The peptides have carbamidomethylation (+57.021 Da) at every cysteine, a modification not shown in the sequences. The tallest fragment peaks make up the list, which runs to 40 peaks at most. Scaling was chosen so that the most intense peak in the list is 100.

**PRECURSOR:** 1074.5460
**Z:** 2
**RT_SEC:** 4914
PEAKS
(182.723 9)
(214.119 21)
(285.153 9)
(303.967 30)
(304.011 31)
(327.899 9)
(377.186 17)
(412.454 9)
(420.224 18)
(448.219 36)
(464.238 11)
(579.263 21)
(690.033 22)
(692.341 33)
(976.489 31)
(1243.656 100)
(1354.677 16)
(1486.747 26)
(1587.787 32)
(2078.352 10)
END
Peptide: AAAYALTDQPAVNAVIDDTTK, 0.99
Mods: none | Theoretical neutral mass: 2147.0746 Da | Share of listed intensity explained: 74% | Protein's organism: Danio rerio
Fragment matches: 214.119 b3+ | 377.186 b4+ | 420.224 a5+ | 448.219 b5+ | 464.238 y4+ | 579.263 y5+ | 692.341 y6+ | 976.489 y9+ | 1243.656 y12+ | 1354.677 y13-NH3+ | 1486.747 y14+ | 1587.787 y15+

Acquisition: Taxon: Danio rerio. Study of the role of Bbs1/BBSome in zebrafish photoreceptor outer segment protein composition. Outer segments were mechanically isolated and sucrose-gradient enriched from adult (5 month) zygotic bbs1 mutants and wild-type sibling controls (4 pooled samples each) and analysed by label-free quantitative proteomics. Recorded for this sample: material: photoreceptor outer segments (retina); genotype: wild type sibling; time: adult, 5 months; extract: sucrose gradient enriched outer segments. The proteins were cleaved with trypsin. The fragmentation method was HCD, and the measurements were made on Q Exactive HF.